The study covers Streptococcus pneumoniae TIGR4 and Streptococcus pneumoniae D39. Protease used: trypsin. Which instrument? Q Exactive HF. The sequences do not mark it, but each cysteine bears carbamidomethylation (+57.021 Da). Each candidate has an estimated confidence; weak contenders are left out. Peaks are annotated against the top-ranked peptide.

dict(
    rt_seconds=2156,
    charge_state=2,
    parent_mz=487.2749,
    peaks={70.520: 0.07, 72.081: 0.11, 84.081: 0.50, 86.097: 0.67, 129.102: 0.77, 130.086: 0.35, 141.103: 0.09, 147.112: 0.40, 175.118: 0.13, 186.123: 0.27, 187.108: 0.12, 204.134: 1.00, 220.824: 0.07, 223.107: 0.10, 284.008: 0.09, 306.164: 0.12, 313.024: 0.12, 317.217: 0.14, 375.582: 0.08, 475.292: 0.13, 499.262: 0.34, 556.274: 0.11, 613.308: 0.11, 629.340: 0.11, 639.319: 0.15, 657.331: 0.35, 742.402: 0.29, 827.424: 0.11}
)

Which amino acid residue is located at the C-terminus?
The residue is lysine (K).

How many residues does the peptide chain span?
The peptide has 9 residues.

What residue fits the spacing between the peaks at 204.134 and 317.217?
With a residue mass of 113.084, leucine or isoleucine (L/I) matches the gap of 113.083.

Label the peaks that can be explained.
147.112 y1 +K; 204.134 y2 +G; 317.217 y3 +I; 475.292 y5 +GT; 499.262 b4; 556.274 b5 +G; 657.331 b6 +T; 827.424 b8 +IG; 129.102 y1-H2O; 130.086 y1-NH3; 186.123 y2-H2O; 187.108 y2-NH3; 639.319 b6-H2O; 629.340 a6; 84.081 Imm-K-NH3; 86.097 Imm-L/I

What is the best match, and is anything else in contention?
RLNDGTIGK (prob. 99%)

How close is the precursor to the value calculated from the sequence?
The error is 0.0 ppm relative to the theoretical m/z of 487.2749.

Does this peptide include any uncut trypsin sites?
Total missed: 1 (after R1).